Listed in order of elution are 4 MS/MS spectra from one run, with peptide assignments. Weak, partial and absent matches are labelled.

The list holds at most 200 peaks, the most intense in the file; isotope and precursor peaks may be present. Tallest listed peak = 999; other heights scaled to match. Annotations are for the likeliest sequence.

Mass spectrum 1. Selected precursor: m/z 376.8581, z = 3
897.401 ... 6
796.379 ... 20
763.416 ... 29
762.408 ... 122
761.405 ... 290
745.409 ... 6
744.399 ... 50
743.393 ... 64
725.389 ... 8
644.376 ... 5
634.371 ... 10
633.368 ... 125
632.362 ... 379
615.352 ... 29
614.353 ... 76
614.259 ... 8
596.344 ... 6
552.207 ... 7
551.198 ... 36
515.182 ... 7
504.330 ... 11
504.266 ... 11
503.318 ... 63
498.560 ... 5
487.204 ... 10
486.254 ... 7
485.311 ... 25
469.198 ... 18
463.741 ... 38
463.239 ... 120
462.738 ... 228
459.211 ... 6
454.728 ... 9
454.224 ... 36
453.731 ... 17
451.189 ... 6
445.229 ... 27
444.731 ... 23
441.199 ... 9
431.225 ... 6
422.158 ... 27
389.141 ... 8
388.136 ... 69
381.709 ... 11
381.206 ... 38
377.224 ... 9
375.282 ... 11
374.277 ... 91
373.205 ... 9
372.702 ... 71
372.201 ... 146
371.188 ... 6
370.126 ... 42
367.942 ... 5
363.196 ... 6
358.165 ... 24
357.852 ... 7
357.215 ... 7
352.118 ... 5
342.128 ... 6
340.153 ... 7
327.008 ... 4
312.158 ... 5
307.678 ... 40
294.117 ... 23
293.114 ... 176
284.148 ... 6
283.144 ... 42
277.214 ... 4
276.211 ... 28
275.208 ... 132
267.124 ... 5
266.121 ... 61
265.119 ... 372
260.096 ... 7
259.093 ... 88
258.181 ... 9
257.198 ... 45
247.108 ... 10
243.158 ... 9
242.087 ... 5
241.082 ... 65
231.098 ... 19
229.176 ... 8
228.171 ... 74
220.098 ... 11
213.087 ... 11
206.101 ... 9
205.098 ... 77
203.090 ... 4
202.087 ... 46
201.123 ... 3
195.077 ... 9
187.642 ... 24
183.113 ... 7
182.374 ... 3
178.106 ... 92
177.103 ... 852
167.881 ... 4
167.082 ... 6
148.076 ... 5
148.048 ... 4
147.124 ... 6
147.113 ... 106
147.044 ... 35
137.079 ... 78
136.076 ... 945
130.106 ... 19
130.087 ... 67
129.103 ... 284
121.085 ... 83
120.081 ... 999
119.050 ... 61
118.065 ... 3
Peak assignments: imm. F (120.081), imm. F iso1 (121.085), y1-H2O (129.103), y1-NH3 (130.087), y1-H2O iso1 (130.106), imm. Y (136.076), imm. Y iso1 (137.079), y1 (147.113), a2 (177.103), a2 iso1 (178.106), y3^2+ (187.642), b2 (205.098), b2 iso1 (206.101), internal VK (228.171), internal VK iso1 (229.176), internal EE-CO (231.098), internal EE-H2O (241.082), internal EE-H2O iso1 (242.087), y4-H2O^2+ (243.158), y2-H2O (257.198), y2-NH3 (258.181), internal EE (259.093), internal EE iso1 (260.096), internal YE-CO (265.119), internal YE-CO iso1 (266.121), internal YE-CO iso2 (267.124), y2 (275.208), y2 iso1 (276.211), y2 iso2 (277.214), internal YE (293.114), internal YE iso1 (294.117), y5-H2O^2+ (307.678), internal EVK (357.215), y8^3+ (357.852), internal EEE-H2O (370.126), y6-H2O^2+ (372.201), y6-H2O^2+ iso1 (372.702), y6-H2O^2+ iso2 (373.205), y3 (374.277), y3 iso1 (375.282), y6^2+ (381.206), y6^2+ iso1 (381.709), internal EEE (388.136), internal EEE iso1 (389.141), internal YEE (422.158), y7-H2O^2+ (453.731), y7-NH3^2+ (454.224), y7-NH3^2+ iso1 (454.728), y7^2+ (462.738), y7^2+ iso1 (463.239), y7^2+ iso2 (463.741), y4-H2O (485.311), internal EEVK (486.254), internal EEEV (487.204), y4 (503.318), internal YEEE (551.198), internal YEEE iso1 (552.207), y5-H2O (614.353), y5-H2O iso1 (615.352), y5 (632.362), y5 iso1 (633.368), y5 iso2 (634.371), y6-H2O (743.393), y6-H2O iso1 (744.399), y6-H2O iso2 (745.409), y6 (761.405), y6 iso1 (762.408), y6 iso2 (763.416)
Likeliest peptide: GFYEEEVKK (confidence 99%)
Formula: C52H77N11O17
Calculated monoisotopic mass: 1127.5499 Da
Intensity explained: 93%

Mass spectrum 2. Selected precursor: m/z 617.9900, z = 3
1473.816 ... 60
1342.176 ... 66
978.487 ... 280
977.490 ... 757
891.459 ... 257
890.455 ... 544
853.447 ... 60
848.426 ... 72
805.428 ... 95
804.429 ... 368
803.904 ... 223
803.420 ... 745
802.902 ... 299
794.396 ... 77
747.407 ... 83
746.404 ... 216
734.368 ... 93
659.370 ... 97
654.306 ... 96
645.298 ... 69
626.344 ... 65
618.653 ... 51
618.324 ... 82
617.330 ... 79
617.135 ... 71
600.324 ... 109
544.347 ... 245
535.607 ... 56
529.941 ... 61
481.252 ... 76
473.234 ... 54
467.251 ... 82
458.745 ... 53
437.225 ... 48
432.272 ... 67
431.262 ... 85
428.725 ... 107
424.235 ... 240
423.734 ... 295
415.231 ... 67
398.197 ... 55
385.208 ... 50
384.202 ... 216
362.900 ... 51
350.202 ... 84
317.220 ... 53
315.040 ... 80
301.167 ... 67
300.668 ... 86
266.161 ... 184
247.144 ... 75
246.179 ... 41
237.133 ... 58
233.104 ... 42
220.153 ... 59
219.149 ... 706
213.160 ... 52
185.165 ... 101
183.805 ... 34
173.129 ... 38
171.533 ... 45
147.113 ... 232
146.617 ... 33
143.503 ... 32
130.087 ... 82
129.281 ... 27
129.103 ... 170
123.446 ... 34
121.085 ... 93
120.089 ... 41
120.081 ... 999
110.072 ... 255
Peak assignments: b2-NH3^2+ (120.081), y1-H2O (129.103), y1-NH3 (130.087), y1 (147.113), y2 (246.179), y3 (317.220), y4 (431.262), y9-NH3^2+ (437.225), b9-NH3^2+ (473.234), y5 (544.347), y6 (659.370), y7 (746.404), y7 iso1 (747.407), y8 (803.420), y8 iso1 (804.429), y8 iso2 (805.428), y9 (890.455), y9 iso1 (891.459), y10 (977.490), y10 iso1 (978.487)
Likeliest peptide: VRGAKN[+0.9840]TFSSGSDLNAVK (confidence 95%)
Formula: C78H130N24O28
Calculated monoisotopic mass: 1850.9486 Da
Intensity explained: 51%

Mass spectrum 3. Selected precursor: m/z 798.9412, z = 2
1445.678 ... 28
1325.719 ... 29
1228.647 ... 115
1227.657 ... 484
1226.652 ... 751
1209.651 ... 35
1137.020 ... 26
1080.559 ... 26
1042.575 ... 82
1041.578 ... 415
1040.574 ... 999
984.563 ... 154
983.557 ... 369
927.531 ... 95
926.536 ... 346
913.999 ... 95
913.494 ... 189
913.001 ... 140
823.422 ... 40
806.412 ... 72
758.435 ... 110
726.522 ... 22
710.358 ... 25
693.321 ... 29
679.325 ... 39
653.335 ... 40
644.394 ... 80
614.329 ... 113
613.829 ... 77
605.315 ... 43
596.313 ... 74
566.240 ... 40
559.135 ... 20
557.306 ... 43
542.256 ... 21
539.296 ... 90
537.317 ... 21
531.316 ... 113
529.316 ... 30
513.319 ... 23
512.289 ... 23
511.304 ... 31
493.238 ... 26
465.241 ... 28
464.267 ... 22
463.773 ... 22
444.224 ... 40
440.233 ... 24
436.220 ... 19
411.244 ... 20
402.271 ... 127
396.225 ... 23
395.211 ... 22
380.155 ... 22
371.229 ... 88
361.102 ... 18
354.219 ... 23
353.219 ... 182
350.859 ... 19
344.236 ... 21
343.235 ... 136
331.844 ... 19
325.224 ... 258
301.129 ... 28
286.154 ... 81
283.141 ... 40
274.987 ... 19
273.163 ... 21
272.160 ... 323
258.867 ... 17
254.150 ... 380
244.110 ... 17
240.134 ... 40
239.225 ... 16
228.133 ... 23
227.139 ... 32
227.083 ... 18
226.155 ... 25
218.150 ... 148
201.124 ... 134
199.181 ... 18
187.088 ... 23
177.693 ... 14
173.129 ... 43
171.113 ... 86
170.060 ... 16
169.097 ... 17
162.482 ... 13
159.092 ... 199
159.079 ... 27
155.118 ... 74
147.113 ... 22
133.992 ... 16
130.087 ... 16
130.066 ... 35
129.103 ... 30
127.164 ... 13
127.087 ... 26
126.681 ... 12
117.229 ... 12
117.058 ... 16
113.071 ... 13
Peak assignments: y1-H2O (129.103), y1-NH3 (130.087), y1 (147.113), imm. W (159.092), internal PA (169.097), b2 (171.113), y2-NH3 (201.124), y2 (218.150), internal NL (228.133), internal WG (244.110), b3-H2O (254.150), b3 (272.160), b3 iso1 (273.163), internal PAN (283.141), internal VW (286.154), internal WGG (301.129), a4 (343.235), a4 iso1 (344.236), b4-H2O (353.219), b4-H2O iso1 (354.219), b4 (371.229), internal PANL (396.225), y4 (402.271), internal GTVW (444.224), y9^2+ (463.773), a5 (529.316), y5 (531.316), b5-H2O (539.296), b5 (557.306), b6-H2O (596.313), y12-NH3^2+ (605.315), y12^2+ (613.829), b6 (614.329), y6 (644.394), b7-H2O (653.335), y7 (758.435), y9 (926.536), y9 iso1 (927.531), y10 (983.557), y10 iso1 (984.563), y11 (1040.574), y11 iso1 (1041.578), y11 iso2 (1042.575), y12 (1226.652), y12 iso1 (1227.657), y13 (1325.719)
Likeliest peptide: LGTVWGGPANLEAIAK (confidence 99%)
Formula: C73H117N19O21
Calculated monoisotopic mass: 1595.8671 Da
Intensity explained: 76%

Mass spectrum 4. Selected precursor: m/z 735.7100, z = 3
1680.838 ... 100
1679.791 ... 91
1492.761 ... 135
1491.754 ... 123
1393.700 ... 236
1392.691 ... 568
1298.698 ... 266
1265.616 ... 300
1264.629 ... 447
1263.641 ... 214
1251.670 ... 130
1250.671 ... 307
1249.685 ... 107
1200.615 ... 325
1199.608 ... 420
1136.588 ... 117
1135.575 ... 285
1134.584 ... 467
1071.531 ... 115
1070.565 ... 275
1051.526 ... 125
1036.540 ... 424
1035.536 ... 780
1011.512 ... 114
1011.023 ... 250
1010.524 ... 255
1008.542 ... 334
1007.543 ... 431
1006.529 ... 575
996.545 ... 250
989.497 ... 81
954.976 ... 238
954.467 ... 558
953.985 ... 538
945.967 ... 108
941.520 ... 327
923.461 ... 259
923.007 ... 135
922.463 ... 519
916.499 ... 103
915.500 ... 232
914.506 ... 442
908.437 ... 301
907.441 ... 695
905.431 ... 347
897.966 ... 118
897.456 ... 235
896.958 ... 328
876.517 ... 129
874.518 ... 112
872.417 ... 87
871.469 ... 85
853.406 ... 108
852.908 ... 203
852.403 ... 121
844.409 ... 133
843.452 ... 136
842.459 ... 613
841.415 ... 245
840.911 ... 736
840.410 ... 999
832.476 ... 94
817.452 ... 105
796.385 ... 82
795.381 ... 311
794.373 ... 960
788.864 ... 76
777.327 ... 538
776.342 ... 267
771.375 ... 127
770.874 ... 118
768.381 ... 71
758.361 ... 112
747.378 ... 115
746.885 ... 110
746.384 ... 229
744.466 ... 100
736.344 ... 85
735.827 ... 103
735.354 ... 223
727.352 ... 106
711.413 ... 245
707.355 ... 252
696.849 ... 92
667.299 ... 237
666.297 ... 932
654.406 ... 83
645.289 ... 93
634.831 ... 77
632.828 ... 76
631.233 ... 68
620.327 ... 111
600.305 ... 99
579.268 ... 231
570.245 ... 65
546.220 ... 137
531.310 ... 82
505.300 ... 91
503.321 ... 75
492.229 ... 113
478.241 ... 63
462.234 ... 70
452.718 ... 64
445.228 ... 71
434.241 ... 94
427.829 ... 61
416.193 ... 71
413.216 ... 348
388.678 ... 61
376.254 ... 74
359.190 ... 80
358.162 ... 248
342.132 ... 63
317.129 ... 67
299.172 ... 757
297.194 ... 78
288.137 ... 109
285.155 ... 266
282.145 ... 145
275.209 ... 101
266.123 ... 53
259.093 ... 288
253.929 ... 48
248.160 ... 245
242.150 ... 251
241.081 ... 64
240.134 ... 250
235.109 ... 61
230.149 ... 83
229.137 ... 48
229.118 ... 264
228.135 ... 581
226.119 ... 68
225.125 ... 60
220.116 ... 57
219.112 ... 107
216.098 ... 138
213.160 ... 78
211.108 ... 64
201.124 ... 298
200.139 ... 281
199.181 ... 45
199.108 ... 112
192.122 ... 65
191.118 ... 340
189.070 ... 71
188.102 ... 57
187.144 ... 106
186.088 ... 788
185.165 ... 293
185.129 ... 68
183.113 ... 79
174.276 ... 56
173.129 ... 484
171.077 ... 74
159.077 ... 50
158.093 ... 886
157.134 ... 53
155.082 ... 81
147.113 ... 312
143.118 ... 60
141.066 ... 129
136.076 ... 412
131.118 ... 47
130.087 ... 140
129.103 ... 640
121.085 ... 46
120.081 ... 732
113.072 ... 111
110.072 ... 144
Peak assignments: -
Likeliest peptide: not identified

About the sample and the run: Species of origin: Homo sapiens. Fragmentation by HCD.